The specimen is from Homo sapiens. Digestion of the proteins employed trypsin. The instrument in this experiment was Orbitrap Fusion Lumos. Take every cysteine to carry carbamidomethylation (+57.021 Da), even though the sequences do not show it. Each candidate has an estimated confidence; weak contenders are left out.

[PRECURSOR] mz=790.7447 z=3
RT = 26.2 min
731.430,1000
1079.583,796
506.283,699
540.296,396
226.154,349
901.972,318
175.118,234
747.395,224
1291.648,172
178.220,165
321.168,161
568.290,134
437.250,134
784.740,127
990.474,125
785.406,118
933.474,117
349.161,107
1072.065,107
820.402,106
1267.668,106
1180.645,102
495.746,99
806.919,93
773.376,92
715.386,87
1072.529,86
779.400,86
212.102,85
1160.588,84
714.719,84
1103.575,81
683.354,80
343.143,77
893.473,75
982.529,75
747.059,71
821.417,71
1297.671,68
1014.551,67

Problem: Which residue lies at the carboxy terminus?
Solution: Arginine, written R.

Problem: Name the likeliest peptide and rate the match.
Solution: MPGGPKPGGGPGLSTPGGHPKPPHR (prob. 98%)

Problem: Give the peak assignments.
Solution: 175.118 (y1); 506.283 (y4); 731.430 (y6); 982.529 (y9); 1079.583 (y10); 540.296 (y10++); 1180.645 (y11); 1267.668 (y12); 901.972 (y19++); 1014.551 (y21++); 714.719 (y23+++); 343.143 (b4); 568.290 (b6); 933.474 (b11); 990.474 (b12); 495.746 (b12++); 1103.575 (b13); 1291.648 (b15); 820.402 (b19++); 893.473 (y19-NH3++); 784.740 (precursor-H2O+++); 212.102 (int(PGG)); 226.154 (int(PK)); 349.161 (int(PGGH)); 437.250 (int(PGGPK))